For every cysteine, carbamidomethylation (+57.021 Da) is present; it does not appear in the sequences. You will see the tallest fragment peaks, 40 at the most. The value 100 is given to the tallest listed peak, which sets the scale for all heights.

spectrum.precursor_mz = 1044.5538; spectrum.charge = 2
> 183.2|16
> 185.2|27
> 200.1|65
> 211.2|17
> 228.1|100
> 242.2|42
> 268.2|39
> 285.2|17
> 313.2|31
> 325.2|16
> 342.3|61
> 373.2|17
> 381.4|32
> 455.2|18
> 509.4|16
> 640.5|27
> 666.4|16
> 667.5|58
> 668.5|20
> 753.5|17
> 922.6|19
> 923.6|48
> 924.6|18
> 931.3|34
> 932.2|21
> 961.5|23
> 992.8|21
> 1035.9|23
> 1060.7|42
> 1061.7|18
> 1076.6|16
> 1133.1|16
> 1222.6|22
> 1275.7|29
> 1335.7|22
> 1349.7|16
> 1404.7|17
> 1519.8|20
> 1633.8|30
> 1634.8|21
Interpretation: NLNLNDESQHGLLMQLLK[+8.0142]
Confidence: confident, 99%
Other contenders: none found
Molecular formula: C83[13C]6H150N24[15N]2O29S
Calculated monoisotopic mass: 2087.0925 Da
Backbone bonds with an ion: 14 of 17
Species: Homo sapiens
Neutral mass: 2087.093 Da
Interpreted peaks: a2 = 200.1, b2-17 = 211.2, b2 = 228.1, y2 = 268.2, b3-17 = 325.2, b3 = 342.3, y3 = 381.4, b4 = 455.2, y4 = 509.4, y5 = 640.5, b6-18 = 666.4, b6-17 = 667.5, b6-17 isotope = 668.5, y6 = 753.5, y8 = 923.6, y8 isotope = 924.6, y16^2 = 931.3, p-18^2 = 1035.9, y9 = 1060.7, y9 isotope = 1061.7, b11 = 1222.6, y11 = 1275.7, b12 = 1335.7, y12 = 1404.7, y13 = 1519.8, y14 = 1633.8, y14 isotope = 1634.8

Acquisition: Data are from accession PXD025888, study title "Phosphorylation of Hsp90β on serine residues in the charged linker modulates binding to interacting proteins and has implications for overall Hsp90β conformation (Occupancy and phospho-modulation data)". Sample organism: Homo sapiens. Measured on Orbitrap Fusion. Fragments were measured at unit resolution, so match them within 0.5 m/z.